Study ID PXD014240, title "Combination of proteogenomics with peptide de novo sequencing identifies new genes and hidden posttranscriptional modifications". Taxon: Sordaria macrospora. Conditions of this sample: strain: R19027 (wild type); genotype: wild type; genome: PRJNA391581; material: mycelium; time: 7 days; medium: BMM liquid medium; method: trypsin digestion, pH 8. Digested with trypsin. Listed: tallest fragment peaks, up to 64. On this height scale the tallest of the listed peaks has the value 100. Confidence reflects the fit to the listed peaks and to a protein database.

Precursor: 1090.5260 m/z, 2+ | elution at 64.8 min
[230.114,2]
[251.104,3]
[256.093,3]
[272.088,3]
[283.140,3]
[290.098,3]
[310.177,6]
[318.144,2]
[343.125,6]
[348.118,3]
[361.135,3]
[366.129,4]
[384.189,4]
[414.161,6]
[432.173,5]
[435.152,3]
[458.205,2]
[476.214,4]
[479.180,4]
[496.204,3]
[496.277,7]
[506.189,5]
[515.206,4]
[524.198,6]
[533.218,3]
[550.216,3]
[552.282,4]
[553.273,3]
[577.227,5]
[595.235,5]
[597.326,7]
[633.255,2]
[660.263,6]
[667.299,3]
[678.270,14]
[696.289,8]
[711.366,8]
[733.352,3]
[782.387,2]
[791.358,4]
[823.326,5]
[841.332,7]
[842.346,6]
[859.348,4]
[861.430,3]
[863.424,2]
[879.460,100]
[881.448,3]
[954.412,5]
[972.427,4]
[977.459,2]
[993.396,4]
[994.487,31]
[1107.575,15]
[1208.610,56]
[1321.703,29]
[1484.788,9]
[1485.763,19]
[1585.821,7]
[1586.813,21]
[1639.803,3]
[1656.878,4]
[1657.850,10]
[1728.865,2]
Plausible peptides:
1. YSDSAATYITLDPANTSVYK (secure, 99%)
Modifications: none
Chemical formula: C97H146N22O35
Calculated monoisotopic mass: 2179.0321 Da
Share of listed intensity explained: 73%
Protein: ZZ-type domain-containing protein (SMACR_07844, A0A8S8ZQ93)
Precursor neutral mass: 2179.037 Da
Fragment annotation: 230.114 is internal-SAA | 251.104 is b2+ | 272.088 is internal-SDS-H2O | 283.140 is internal-PAN | 290.098 is internal-SDS | 310.177 is y2+ | 348.118 is b3-H2O+ | 361.135 is internal-SDSA | 366.129 is b3+ | 384.189 is internal-PANT | 435.152 is b4-H2O+ | 496.204 is a5+ | 496.277 is y4+ | 506.189 is b5-H2O+ | 524.198 is b5+ | 577.227 is b6-H2O+ | 595.235 is b6+ | 597.326 is y5+ | 678.270 is b7-H2O+ | 696.289 is b7+ | 711.366 is y6+ | 841.332 is b8-H2O+ | 859.348 is b8+ | 861.430 is y8-H2O+ | 879.460 is y8+ | 954.412 is b9-H2O+ | 972.427 is b9+ | 977.459 is y9-NH3+ | 994.487 is y9+ | 1107.575 is y10+ | 1208.610 is y11+ | 1321.703 is y12+ | 1484.788 is y13+ | 1585.821 is y14+ | 1639.803 is y15-NH3+ | 1656.878 is y15+